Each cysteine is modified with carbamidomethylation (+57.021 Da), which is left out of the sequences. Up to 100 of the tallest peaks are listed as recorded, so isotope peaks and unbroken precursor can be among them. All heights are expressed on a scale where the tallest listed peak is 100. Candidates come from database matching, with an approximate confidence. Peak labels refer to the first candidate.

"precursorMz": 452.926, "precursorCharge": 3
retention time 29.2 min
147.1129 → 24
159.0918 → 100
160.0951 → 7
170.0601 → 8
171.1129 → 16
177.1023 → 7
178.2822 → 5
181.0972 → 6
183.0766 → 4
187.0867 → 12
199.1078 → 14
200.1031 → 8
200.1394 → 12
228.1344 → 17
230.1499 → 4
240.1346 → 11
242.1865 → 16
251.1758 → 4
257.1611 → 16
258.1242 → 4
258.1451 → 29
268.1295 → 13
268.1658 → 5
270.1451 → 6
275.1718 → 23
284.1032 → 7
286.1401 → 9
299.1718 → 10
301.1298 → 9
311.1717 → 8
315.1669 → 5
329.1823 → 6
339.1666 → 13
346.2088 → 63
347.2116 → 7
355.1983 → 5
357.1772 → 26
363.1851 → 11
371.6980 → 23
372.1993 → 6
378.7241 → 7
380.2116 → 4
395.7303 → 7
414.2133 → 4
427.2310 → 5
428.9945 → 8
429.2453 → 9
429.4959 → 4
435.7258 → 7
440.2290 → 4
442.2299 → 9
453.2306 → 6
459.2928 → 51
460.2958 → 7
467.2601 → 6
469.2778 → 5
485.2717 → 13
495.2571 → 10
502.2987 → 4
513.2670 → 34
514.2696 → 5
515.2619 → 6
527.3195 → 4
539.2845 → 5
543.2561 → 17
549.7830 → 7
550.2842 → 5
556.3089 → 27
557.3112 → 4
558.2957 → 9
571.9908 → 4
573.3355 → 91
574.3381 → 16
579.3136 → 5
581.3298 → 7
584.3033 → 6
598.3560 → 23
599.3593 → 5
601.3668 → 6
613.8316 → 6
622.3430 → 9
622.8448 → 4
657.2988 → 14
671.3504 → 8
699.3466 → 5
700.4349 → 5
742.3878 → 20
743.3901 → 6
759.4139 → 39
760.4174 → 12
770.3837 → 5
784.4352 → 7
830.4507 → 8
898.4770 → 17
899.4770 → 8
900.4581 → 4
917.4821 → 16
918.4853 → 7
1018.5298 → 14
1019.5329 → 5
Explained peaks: y1+ = 147.1129 | y2+ = 275.1718 | y3+ = 346.2088 | y4+ = 459.2928 | y4++ = 230.1499 | y5+ = 573.3355 | y6+ = 759.4139 | y6++ = 380.2116 | y7+ = 830.4507 | y8+ = 917.4821 | y9+ = 1018.5298 | y10++ = 558.2957 | y11++ = 622.3430 | b2+ = 242.1865 | b5+ = 527.3195 | b6+ = 598.3560 | b7+ = 784.4352 | b8+ = 898.4770 | y2-H2O+ = 257.1611 | y2-NH3+ = 258.1451 | y3-NH3+ = 329.1823 | y5-NH3+ = 556.3089 | y6-NH3+ = 742.3878 | y6-NH3++ = 371.6980 | y8-NH3+ = 900.4581 | y10-NH3++ = 549.7830 | y11-NH3++ = 613.8316 | b6-NH3+ = 581.3298 | internal PT-CO = 171.1129 | internal PT-H2O = 181.0972 | internal PT = 199.1078 | internal AQ = 200.1031 | internal NL-CO = 200.1394 | internal NL = 228.1344 | internal AW = 258.1242 | internal PTS-H2O = 268.1295 | internal PTS = 286.1401 | internal NLA = 299.1718 | internal WN = 301.1298 | internal PTSA = 357.1772 | internal WNL = 414.2133 | internal NLAQ = 427.2310 | internal PTSAW = 543.2561 | internal PTSAWN = 657.2988 | immonium W = 159.0918 | immonium W isotope = 160.0951 | y3+ isotope = 347.2116 | y6-NH3++ isotope = 372.1993 | y4+ isotope = 460.2958 | y10-NH3++ isotope = 550.2842 | y5-NH3+ isotope = 557.3112 | y5+ isotope = 574.3381 | b6+ isotope = 599.3593 | y11++ isotope = 622.8448 | y6-NH3+ isotope = 743.3901 | y6+ isotope = 760.4174 | b8+ isotope = 899.4770 | y8+ isotope = 918.4853 | y9+ isotope = 1019.5329
Top hit: IKPTSAWNLAQK (prob. 0.99)
Theoretical neutral mass: 1355.7561 Da
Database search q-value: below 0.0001
From protein: PMS1 protein homolog 1 (PMS1, P54277)
Measured neutral mass: 1355.756 Da

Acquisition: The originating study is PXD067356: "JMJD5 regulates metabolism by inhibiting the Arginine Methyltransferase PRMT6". The study covers Homo sapiens and Mus musculus. Sample conditions: genotype: JMJD5 catalytically dead mutant. Proteins were cut into peptides with trypsin. Mass spectrometer: Orbitrap Fusion Lumos. Fragmentation method: HCD.